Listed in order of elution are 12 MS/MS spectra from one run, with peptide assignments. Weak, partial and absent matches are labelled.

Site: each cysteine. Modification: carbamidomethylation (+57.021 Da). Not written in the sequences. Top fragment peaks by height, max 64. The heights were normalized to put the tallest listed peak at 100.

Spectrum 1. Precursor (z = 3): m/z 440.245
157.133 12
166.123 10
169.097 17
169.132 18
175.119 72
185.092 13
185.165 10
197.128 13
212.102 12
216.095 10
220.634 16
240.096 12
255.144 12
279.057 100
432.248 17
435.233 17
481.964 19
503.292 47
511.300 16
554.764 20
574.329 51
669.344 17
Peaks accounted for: no ion series assigned
Candidate: no reliable match

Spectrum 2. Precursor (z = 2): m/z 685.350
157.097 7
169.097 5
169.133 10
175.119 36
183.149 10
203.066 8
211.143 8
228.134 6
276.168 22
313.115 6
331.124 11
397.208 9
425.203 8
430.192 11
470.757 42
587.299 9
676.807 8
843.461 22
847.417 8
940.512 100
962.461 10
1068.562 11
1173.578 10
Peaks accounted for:
843.461: y9
940.512: y10 +P
470.757: y10^2
1068.562: y12 +GA
203.066: b2 +SD
430.192: b5 +VGA
587.299: y6-17
157.097: VG internal
169.097: AP internal
228.134: VGA internal
Candidate: SDVGAPPAALSEAGK [90%]
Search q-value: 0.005
Protein: Glucose dehydrogenase (gcd, Q9I1I5)
Order not fixed by the main ion series: S1-D2, G4-A5, P7-K15

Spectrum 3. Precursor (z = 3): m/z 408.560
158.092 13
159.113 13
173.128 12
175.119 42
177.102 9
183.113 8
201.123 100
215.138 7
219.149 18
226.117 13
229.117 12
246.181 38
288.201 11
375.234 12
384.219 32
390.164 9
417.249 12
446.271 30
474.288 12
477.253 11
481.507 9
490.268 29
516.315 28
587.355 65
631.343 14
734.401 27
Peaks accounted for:
246.181: y2 +VK
173.128: y3^2 +V
474.288: y4 +E
734.401: y6 +PY
375.234: b3 +FVK
490.268: b4 +D
219.149: a2
390.164: PYE internal
Candidate: FVKDPYEVVK [80%]; other [20%]

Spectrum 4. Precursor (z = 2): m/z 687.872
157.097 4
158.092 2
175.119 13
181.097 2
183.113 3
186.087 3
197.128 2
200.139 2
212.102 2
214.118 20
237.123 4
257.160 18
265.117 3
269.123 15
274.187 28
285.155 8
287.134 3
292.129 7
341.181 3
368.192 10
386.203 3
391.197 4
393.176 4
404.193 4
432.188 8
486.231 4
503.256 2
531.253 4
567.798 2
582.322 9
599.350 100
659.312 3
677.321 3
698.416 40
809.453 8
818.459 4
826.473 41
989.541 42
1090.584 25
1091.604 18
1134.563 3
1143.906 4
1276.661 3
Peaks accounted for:
175.119: y1 +R
274.187: y2 +V
599.350: y5 +PVE
698.416: y6 +V
826.473: y7 +Q
989.541: y8 +Y
1090.584: y9 +T
157.097: b2 +VG
214.118: b3 +G
285.155: b4 +A
386.203: b5 +T
677.321: b7 +YQ
158.092: y1-17
257.160: y2-17
582.322: y5-17
809.453: y7-17
368.192: b5-18
531.253: b6-18
659.312: b7-18
186.087: GGA internal
197.128: VP internal
237.123: TY-28 internal
265.117: TY internal
287.134: GGAT internal
292.129: YQ internal
391.197: YQV internal
393.176: TYQ internal
Candidate: VGGATYQVPVEVR [90%]
Order not fixed by the main ion series: V1-G2, P9-E11

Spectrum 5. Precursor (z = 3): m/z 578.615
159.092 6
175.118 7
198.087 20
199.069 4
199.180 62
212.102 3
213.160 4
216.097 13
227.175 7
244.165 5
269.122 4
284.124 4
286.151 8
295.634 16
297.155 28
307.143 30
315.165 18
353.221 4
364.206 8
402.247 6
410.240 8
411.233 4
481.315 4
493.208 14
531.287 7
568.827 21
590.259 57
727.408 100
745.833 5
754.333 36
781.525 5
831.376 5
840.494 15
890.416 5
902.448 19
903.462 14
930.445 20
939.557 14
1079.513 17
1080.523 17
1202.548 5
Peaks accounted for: no ion series assigned
Candidate: no peptide assigned
Some peaks fit a peptide that may have been co-isolated: QSVLPVEVGAR (2+), giving y1 175.118, b2 216.097, b3 315.165, y4 402.247, y5 531.287, y7 727.408, y8 840.494, y9 939.557

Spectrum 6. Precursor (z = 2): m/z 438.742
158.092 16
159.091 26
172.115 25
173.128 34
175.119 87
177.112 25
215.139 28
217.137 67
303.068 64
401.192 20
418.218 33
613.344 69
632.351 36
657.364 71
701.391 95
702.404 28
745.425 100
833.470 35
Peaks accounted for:
175.119: y1 +R
418.218: y3 +WG
632.351: y5 +TI
745.425: y6 +L
158.092: y1-17
401.192: y3-17
217.137: a2
215.139: LT internal
159.091: imm(W)
Candidate: MLTIWGR [85%]; other [15%]
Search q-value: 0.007
Protein: Glutathione S-transferase GstB (PA2813, Q9I030)
Order not fixed by the main ion series: T3-I4, W5-G6

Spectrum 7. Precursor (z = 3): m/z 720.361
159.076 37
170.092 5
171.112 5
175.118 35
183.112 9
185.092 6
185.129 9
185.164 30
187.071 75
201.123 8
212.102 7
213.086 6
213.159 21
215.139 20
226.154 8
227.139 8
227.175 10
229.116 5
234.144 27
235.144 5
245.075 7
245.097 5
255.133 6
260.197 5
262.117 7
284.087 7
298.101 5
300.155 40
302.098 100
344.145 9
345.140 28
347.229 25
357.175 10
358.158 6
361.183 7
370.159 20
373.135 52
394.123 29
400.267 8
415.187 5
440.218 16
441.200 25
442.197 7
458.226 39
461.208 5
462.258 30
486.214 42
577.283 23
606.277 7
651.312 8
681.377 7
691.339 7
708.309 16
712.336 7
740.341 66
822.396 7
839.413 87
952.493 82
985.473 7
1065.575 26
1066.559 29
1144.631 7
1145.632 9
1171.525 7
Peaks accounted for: no ion series assigned
Candidate: unassigned
Some peaks fit a peptide that may have been co-isolated: GEDALIVYDDLSK (2+), giving b2 187.071, y2 234.144, b3 302.098, y3 347.229, b4 373.135, y4 462.258, y5 577.283, y7 839.413, y8 952.493, y9 1065.575

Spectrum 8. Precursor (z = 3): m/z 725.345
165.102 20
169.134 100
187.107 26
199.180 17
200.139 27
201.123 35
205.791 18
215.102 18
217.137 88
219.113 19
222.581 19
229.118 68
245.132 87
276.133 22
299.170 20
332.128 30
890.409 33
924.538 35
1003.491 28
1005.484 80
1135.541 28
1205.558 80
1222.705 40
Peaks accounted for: no ion series assigned
Candidate: no peptide assigned

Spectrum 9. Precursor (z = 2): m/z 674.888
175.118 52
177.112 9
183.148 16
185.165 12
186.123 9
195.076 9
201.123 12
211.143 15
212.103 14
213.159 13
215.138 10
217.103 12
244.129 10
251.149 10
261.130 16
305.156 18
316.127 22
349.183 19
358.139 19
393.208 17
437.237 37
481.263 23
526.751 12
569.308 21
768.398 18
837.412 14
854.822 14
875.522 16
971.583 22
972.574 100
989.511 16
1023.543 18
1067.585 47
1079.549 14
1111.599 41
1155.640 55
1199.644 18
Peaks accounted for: no ion series assigned
Candidate: unassigned

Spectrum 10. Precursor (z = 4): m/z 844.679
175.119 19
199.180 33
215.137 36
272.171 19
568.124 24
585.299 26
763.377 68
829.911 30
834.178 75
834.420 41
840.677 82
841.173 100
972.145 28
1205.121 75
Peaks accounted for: no ion series assigned
Candidate: no confident match

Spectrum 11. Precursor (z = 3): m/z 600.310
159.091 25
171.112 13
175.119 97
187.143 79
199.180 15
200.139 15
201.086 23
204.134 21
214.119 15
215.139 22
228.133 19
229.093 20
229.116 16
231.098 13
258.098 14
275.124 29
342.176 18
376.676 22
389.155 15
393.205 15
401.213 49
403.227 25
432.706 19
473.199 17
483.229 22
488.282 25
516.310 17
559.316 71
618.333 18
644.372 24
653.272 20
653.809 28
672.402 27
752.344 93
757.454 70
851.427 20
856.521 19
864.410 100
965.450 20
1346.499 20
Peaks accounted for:
175.119: y1 +R
403.227: y3 +VE
516.310: y4 +L
644.372: y5 +Q
757.454: y6 +L
856.521: y7 +V
473.199: b5
342.176: AQAA internal
Candidate: QDASAQAAEAVLQLVER [90%]
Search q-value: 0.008
Protein: Lipid-A-disaccharide synthase (lpxB, Q9HXY8)
Order not fixed by the main ion series: Q1-A5, Q6-A10, V15-E16

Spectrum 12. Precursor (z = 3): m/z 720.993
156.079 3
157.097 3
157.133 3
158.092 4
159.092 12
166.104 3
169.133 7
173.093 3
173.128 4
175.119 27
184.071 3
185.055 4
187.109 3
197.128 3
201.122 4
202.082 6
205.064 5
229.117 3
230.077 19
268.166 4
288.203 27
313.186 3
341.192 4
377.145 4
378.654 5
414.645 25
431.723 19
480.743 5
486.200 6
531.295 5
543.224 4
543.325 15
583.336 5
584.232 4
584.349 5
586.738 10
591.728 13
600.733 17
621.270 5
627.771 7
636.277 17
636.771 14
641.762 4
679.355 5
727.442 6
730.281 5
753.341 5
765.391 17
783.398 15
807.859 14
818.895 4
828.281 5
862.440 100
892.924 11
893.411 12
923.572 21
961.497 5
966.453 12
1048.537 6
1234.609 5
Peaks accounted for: no ion series assigned
Candidate: unknown

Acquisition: The biological source of the sample is Pseudomonas aeruginosa PAO1. Experimental condition: material: cells; medium: M9 minimal medium; time: 16 h (mid-log phase). Proteins were proteolysed with trypsin. Acquisition instrument: Q Exactive.